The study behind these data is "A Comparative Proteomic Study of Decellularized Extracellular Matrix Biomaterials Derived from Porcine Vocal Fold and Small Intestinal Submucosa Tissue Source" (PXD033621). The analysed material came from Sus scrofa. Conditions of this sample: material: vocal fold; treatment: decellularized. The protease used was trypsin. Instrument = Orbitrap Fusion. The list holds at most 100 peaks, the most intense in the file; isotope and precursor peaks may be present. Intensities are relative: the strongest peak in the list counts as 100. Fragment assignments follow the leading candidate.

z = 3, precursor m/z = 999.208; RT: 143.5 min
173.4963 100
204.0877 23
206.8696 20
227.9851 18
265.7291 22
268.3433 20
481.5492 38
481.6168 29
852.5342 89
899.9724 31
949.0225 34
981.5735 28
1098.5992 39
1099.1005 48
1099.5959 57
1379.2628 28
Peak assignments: 852.53 [y7]; 981.57 [y8]; 949.02 [y16++]; 1098.60 [y19++]; 1099.10 [y19++ iso1]; 1099.60 [y19++ iso2]
Interpretation: APALGGSFVGLEPMGLFWALEPEKPLLR (0.60)
Neutral mass: 2994.602 Da